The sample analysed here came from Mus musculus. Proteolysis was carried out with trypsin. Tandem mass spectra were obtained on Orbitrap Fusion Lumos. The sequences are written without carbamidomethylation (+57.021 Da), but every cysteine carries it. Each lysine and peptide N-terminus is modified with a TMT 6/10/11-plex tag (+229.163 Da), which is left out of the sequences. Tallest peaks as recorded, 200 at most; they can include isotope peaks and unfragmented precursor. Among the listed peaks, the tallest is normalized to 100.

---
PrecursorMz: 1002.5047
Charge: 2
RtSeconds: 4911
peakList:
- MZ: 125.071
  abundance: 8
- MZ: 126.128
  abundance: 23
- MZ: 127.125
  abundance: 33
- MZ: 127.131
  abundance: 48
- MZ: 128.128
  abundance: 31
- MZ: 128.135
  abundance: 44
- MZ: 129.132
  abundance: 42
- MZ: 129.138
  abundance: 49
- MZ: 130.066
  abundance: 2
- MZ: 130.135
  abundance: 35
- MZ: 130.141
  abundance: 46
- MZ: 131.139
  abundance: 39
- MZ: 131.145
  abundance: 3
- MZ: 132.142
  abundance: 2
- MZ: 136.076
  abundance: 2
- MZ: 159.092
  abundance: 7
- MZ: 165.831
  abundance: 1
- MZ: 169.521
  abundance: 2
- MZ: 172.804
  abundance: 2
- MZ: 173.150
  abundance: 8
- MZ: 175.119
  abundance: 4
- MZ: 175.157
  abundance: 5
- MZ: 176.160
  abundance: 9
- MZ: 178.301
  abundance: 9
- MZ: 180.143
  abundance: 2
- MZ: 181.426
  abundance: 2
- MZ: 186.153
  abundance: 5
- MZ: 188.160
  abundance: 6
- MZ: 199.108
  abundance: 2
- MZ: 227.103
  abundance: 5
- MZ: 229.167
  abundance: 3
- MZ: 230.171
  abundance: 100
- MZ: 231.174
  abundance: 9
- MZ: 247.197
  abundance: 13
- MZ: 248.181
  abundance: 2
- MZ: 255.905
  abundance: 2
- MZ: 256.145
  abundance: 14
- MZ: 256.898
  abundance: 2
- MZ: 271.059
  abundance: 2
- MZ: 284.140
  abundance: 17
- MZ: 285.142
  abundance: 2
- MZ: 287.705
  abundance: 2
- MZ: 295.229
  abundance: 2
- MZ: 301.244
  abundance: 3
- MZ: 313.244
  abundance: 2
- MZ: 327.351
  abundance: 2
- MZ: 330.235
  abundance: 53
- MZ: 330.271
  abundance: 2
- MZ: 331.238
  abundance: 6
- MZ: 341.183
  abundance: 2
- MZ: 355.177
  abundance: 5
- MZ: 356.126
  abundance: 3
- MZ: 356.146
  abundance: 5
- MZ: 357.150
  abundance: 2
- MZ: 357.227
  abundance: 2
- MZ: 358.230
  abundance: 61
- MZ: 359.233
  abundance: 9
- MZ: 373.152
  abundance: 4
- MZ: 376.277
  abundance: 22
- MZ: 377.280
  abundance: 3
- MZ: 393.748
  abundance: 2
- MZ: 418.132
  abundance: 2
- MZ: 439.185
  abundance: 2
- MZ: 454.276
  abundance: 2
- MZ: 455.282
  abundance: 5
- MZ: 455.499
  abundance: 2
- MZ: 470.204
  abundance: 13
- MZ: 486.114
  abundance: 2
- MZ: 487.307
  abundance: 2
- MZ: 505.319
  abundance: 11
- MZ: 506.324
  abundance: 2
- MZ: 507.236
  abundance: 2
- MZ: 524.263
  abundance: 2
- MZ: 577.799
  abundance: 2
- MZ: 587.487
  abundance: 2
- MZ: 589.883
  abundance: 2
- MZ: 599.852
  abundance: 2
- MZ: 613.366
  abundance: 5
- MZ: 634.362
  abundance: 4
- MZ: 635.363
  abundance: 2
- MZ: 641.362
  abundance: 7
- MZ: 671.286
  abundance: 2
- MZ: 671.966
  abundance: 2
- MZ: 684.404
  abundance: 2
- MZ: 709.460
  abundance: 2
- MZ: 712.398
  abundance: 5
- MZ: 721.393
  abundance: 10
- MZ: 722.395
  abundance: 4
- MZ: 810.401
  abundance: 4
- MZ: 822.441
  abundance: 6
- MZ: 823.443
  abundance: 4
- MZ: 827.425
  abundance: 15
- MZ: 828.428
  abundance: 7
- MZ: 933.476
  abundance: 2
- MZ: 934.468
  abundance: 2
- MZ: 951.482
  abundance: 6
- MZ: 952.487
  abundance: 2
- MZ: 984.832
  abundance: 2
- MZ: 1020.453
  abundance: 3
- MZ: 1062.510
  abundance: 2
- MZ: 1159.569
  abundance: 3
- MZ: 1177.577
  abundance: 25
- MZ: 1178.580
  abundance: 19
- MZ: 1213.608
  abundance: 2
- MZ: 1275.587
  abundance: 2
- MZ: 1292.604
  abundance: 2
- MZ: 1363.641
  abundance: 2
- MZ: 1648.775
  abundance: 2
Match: QPWADPEETSEEK (0.99)
Mods: only the fixed ones
Formula: C82[13C]8H136N18[15N]2O31
Mass error: +2.9 ppm
Share of listed intensity explained: 86%
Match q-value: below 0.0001
Peak annotations:
376.277: y1
505.319: y2
634.362: y3
721.393: y4
822.441: y5
951.482: y6
1177.577: y8
1292.604: y9
1363.641: y10
358.230: b1
455.282: b2
641.362: b3
712.398: b4
827.425: b5
487.307: y2-H2O
933.476: y6-H2O
1062.510: y7-H2O
1159.569: y8-H2O
1275.587: y9-NH3
810.401: b5-NH3
330.235: a1
613.366: a3
684.404: a4
199.108: internal PE-CO
227.103: internal PE
256.145: internal PW-CO
284.140: internal PW
355.177: internal PWA
356.146: internal PEE
373.152: internal WAD
470.204: internal PWAD
159.092: Imm-W
230.171: tag ion
126.128: reporter
127.125: reporter
127.131: reporter
128.128: reporter
128.135: reporter
129.132: reporter
129.138: reporter
130.135: reporter
130.141: reporter
131.139: reporter
131.145: reporter
132.142: reporter M+1
231.174: tag ion M+1
285.142: internal PW M+1
331.238: a1 M+1
357.150: internal PEE M+1
359.233: b1 M+1
377.280: y1 M+1
506.324: y2 M+1
635.363: y3 M+1
722.395: y4 M+1
823.443: y5 M+1
828.428: b5 M+1
952.487: y6 M+1
1178.580: y8 M+1